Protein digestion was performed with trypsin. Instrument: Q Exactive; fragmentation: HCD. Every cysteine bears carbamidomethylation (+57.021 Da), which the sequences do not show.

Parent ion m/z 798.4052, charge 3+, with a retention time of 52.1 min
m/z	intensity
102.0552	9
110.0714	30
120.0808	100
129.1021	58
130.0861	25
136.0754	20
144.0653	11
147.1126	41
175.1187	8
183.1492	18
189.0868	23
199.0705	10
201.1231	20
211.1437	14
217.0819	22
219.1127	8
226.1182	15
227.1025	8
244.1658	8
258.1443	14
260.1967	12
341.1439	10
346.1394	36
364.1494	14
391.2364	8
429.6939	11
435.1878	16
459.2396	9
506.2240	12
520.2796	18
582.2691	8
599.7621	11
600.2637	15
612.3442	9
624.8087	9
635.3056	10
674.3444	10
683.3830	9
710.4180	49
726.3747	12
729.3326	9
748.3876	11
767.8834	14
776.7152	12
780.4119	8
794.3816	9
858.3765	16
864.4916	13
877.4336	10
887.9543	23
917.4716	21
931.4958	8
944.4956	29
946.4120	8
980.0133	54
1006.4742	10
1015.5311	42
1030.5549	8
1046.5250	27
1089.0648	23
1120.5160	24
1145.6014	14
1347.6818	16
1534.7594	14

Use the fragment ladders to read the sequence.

Since the precursor at m/z 798.4052 has charge 3+, its neutral mass is 2392.194 Da.

From a start of water plus a proton (19.018), the y ions read from the C-terminal end:
y1 147.1126: +128.0948 = K
y2 260.1967: +113.0841 = L/I
y3 391.2364: +131.0397 = M
y4 520.2796: +129.0432 = E
y5 635.3056: +115.0260 = D
y6 748.3876: +113.0820 = L/I
y7 877.4336: +129.0460 = E
y8 1006.4742: +129.0406 = E
y9 1120.5160: +114.0418 = N
y11 1347.6818: +227.1658 = a mass that would fit K + V
Gap from the last y ion to MH+: 1045.52 = a stretch that the mass alone does not identify

b-ion series, N-terminus onward, starting at 1.007 (a proton):
b2 217.0819: +216.0746 = a mass that would fit D + T, or E + S
b3 364.1494: +147.0675 = F
b4 435.1878: +71.0384 = A
b5 506.2240: +71.0362 = A
b? 931.4958: +425.2718 = a stretch that the mass alone does not identify
b? 1046.5250: +115.0292 = maybe D
b? 1145.6014: +99.0764 = V

Between the cleavages of b 1145.6014 and y 1120.5160, by the precursor mass: 128.09 = K

Reading, N- to C-terminus: (216.0746 Da)FAA(425.2718 Da)(115.0292 Da)VKNEELDEMLK (unresolved stretches are given as masses). Any L could be I.

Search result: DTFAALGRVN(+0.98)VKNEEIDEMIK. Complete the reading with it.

216.0746 = DT (calculated 216.075)
425.2718 = LGRV (calculated 425.275)
115.0292 = N(+0.98) (calculated 115.027)
The whole peptide comes to 2392.194 Da, against 2392.194 measured.

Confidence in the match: 99%
Annotation: {"immonium E": 102.0552, "immonium F": 120.0808, "y1-H2O": 129.1021, "y1-NH3": 130.0861, "y1": 147.1126, "a2": 189.0868, "b2-H2O": 199.0705, "b2": 217.0819, "internal-FA": 219.1127, "y2": 260.1967, "b3-H2O": 346.1394, "b3": 364.1494, "y3": 391.2364, "b4": 435.1878, "b5": 506.2240, "y4": 520.2796, "y10++": 624.8087, "y5": 635.3056, "y11++": 674.3444, "y19+++": 726.3747, "y6": 748.3876, "y7": 877.4336, "y15++": 887.9543, "b9": 931.4958, "y16++": 944.4956, "y17++": 980.0133, "y8": 1006.4742, "y18++": 1015.5311, "b10": 1046.5250, "y19++": 1089.0648, "y9": 1120.5160, "b11": 1145.6014, "y11": 1347.6818}